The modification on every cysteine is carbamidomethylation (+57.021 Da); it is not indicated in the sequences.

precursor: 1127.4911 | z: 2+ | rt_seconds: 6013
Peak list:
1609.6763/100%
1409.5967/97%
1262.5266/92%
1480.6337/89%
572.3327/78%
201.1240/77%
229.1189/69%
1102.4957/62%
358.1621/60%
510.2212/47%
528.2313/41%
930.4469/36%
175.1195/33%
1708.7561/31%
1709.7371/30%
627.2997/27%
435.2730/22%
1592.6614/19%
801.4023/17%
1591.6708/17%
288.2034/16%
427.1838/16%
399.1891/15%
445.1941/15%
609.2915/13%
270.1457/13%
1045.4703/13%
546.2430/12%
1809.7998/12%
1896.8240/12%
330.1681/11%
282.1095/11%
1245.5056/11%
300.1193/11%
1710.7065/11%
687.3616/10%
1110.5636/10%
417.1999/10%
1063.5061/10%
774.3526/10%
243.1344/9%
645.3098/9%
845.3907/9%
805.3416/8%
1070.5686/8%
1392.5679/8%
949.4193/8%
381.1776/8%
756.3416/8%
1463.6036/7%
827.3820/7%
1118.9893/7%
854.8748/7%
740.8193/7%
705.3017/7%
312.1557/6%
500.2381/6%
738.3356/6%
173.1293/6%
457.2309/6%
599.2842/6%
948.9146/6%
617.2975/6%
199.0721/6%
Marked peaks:
175.1195: y1
201.1240: a2
229.1189: b2
243.1344: internal LE
288.2034: y2
330.1681: a3
358.1621: b3
417.1999: a4
427.1838: b4-H2O
435.2730: y3
445.1941: b4
528.2313: b5-H2O
546.2430: b5
572.3327: y4
627.2997: b6-H2O
645.3098: b6
687.3616: y5
705.3017: y11^2
740.8193: y12^2
756.3416: b7-H2O
774.3526: b7
801.4023: y6
805.3416: y13^2
827.3820: b8-H2O
845.3907: b8
854.8748: y14^2
930.4469: y7
948.9146: y16^2
949.4193: y16^2 iso1
1045.4703: y8
1102.4957: y9
1118.9893: parent-NH3^2
1245.5056: y10-NH3
1262.5266: y10
1392.5679: y11-NH3
1409.5967: y11
1463.6036: y12-NH3
1480.6337: y12
1591.6708: y13-H2O
1592.6614: y13-NH3
1609.6763: y13
1708.7561: y14
1809.7998: y15
1896.8240: y16
Proposed sequence: DLESTVEAFCGDENDHFLR
Conf.: 99%
Lower-ranked matches: nothing close
Monoisotopic mass: 2252.9644 Da | Error: +1.4 ppm | Intensity explained: 84% | Backbone bonds with an ion: 17 of 18 | Observed mass: 2252.968 Da | Residues whose order the peaks leave open: D1-L2

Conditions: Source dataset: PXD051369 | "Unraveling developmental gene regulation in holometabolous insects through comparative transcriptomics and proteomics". The sample derives from Bombyx mori. Conditions of this sample: material: whole animal; time: pupa, day 3 post-pupation; stage: pupa. Protein digestion was performed with trypsin. Instrument: Orbitrap Exploris 480; fragmentation: HCD.